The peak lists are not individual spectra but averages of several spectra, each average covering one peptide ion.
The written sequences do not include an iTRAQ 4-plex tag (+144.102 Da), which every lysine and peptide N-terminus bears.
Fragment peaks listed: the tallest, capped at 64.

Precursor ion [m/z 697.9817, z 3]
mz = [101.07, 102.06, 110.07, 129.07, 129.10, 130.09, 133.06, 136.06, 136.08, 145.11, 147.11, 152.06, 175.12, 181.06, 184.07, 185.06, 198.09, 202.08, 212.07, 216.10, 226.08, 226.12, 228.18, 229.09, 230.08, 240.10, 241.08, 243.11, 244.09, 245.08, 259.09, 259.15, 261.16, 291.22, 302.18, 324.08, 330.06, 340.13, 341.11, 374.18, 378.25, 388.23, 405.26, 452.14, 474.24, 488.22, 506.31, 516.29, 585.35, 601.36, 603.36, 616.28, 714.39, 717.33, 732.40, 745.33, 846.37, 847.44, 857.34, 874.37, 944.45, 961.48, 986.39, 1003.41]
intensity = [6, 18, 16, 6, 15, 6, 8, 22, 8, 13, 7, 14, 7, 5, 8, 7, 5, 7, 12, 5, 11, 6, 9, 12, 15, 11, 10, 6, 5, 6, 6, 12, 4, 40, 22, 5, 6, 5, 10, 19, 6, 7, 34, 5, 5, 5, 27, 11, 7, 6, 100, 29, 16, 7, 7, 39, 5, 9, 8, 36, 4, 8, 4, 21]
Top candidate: NDQNEEEQNDEPTNK
How sure: high, 99%
Runners-up: none in contention
PTMs: only the fixed ones; Formula: C77[13C]6H130N24[15N]2O37; Order not shown by the fragments: Q3-N4
Fragment matches:
ion	m/z
y1	291.22
y2	405.26
y3	506.31
y4	603.36
y4^2	302.18
y5	732.40
y6	847.44
y7	961.48
b1	259.15
b2	374.18
b4	616.28
b5	745.33
b6	874.37
b7	1003.41
y2-NH3	388.23
y4-H2O	585.35
y5-H2O	714.39
y7-NH3	944.45
b6-NH3	857.34
b7-NH3	986.39
a3	474.24
a5	717.33
a6	846.37
int TN-H2O	198.09
int ND-CO	202.08
int TN	216.10
int ND	230.08
int EE-H2O	241.08
int QN	243.11
int DQ	244.09
int DE	245.08
int EE	259.09
imm(Q)	101.07
imm(E)	102.06
whole tag	145.11

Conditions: Sample species: Plasmodium falciparum. The spectra were recorded with HCD fragmentation.